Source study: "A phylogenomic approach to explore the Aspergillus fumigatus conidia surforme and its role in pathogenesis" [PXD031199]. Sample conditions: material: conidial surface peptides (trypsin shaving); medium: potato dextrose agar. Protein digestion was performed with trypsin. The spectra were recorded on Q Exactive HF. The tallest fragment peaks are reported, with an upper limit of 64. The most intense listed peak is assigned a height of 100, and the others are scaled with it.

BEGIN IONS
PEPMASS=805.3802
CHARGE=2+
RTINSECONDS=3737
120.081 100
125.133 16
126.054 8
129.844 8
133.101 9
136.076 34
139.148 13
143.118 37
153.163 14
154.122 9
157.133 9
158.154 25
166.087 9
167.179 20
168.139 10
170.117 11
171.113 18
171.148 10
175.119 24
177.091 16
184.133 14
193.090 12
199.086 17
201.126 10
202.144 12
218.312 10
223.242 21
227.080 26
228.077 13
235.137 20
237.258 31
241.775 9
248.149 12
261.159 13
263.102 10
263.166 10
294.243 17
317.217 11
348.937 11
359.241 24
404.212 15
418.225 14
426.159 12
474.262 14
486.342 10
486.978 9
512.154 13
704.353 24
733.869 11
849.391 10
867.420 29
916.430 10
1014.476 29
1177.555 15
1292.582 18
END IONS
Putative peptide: GLFDYFYTEDLAR [50%]; else GLFDYFYTEDIAR [50%]
Observed mass: 1608.746 Da
What each peak is under the best match: imm F at 120.08, imm Y at 136.08, a2 at 143.12, b2 at 171.11, y1 at 175.12, y3 at 359.24, y4 at 474.26, y6 at 704.35, y7 at 867.42, y8 at 1014.48, y9 at 1177.56, y10 at 1292.58